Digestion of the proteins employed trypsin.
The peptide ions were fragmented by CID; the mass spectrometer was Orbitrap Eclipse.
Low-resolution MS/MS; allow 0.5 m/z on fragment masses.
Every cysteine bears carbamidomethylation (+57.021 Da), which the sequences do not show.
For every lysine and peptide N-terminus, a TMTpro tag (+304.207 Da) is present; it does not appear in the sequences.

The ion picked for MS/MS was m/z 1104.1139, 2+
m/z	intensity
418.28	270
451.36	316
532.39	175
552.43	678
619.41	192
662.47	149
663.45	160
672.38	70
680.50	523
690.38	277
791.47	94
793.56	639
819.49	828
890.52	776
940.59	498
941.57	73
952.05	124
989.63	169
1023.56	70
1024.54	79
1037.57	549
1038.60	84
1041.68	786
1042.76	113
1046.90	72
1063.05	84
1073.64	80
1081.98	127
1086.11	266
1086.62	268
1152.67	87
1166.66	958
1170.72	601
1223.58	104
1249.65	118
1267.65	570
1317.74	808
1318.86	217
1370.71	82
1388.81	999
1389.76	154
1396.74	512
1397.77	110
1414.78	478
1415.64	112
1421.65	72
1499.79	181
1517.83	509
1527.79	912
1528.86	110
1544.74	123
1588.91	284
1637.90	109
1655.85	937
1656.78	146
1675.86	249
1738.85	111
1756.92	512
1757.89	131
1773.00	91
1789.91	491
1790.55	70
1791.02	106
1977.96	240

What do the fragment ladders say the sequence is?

The 2+ precursor ion, m/z 1104.1139, has neutral mass 2206.213 Da.

The y ladder begins at 19.018 (water plus a proton) and is read from the C-terminus:
y1 451.36: +432.34 = K(+304.21)
y2 552.43: +101.07 = T
y3 680.50: +128.07 = Q
y4 793.56: +113.06 = L/I
y5 940.59: +147.03 = F
y6 1041.68: +101.09 = T
y7 1170.72: +129.04 = E
y8 1317.74: +147.02 = F
y9 1388.81: +71.07 = A
y10 1517.83: +129.02 = E
y11 1588.91: +71.08 = A
y12 1675.86: +86.95 = S
y13 1789.91: +114.05 = N
Last y ion to whole peptide (MH+): 417.31 = L/I with the terminal +304.21

b-ion series, N-terminus onward, starting at 1.007 (a proton):
b1 418.28: +417.27 = L/I with the terminal +304.21
b2 532.39: +114.11 = N
b3 619.41: +87.02 = S
b4 690.38: +70.97 = A
b5 819.49: +129.11 = E
b6 890.52: +71.03 = A
b7 1037.57: +147.05 = F
b8 1166.66: +129.09 = E
b9 1267.65: +100.99 = T
b10 1414.78: +147.13 = F
b11 1527.79: +113.01 = L/I
b12 1655.85: +128.06 = Q
b13 1756.92: +101.07 = T
The gap from the last b ion to the whole peptide (MH+, less water) is 432.29, which corresponds to K(+304.21)

The matched peptide reads LNSAEAFETFLQTK and has a calculated mass of 2206.213 Da. The mass differences alone cannot distinguish L from I.

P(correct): 0.99
Ions assigned: {"b1": 418.28, "y1": 451.36, "b2": 532.39, "y2": 552.43, "b3": 619.41, "a4 or y3-H2O": 662.47, "y3-NH3": 663.45, "b4-H2O": 672.38, "y3": 680.50, "b4": 690.38, "a5": 791.47, "y4": 793.56, "b5": 819.49, "b6": 890.52, "y5": 940.59, "y5 isotope": 941.57, "y6-H2O": 1023.56, "y6-NH3": 1024.54, "b7": 1037.57, "b7 isotope": 1038.60, "y6": 1041.68, "y6 isotope": 1042.76, "y7-H2O": 1152.67, "b8": 1166.66, "y7": 1170.72, "b9-H2O": 1249.65, "b9": 1267.65, "y8": 1317.74, "y8 isotope": 1318.86, "y9-H2O": 1370.71, "y9": 1388.81, "y9 isotope": 1389.76, "b10-H2O": 1396.74, "b10-H2O isotope": 1397.77, "b10": 1414.78, "b10 isotope": 1415.64, "y10-H2O or a11": 1499.79, "y10": 1517.83, "b11": 1527.79, "b11 isotope": 1528.86, "y11": 1588.91, "b12-H2O": 1637.90, "b12": 1655.85, "b12 isotope": 1656.78, "y12": 1675.86, "b13-H2O": 1738.85, "b13": 1756.92, "b13 isotope": 1757.89, "y13-NH3": 1773.00, "y13": 1789.91}